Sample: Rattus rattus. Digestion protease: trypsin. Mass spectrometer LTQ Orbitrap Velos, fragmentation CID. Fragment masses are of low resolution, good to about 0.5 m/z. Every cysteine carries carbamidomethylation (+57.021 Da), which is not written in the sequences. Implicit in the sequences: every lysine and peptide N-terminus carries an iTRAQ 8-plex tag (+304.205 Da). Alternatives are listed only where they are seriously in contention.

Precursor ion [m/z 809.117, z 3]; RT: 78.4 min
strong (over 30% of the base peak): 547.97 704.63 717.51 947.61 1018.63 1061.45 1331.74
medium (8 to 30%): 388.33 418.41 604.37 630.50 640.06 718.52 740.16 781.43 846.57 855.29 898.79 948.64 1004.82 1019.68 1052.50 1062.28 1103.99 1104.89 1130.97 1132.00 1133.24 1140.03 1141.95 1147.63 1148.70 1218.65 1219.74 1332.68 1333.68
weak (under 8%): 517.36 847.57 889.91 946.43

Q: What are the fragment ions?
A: {"y3": 388.33, "y4": 517.36, "y5": 630.50, "y6": 717.51, "y7": 846.57, "y8": 947.61, "y9": 1018.63, "y10": 1147.63, "y11": 1218.65, "y12": 1331.74, "y15++": 1004.82, "b1": 418.41, "b4++": 547.97, "b6++": 640.06, "b7++": 704.63, "b8++": 740.16, "b10++": 855.29, "b11++": 898.79, "b12-H2O++": 946.43, "y6 M+1": 718.52, "y7 M+1": 847.57, "y8 M+1": 948.64, "y10 M+1": 1148.70, "y11 M+1": 1219.74, "y12 M+1": 1332.68}

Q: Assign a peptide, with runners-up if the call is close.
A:
* LKEDLAEATESLENVR (prob. 99%)

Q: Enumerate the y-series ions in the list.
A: y3, y4, y5, y6, y7, y8, y9, y10, y11, y12 and y15.

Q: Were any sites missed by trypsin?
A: 1 in total, after K2.

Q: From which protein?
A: Calcium uniporter protein (Mcub, A6HVQ8, Rattus norvegicus), residues 304 to 319 (other genes whose proteins hold it: 1).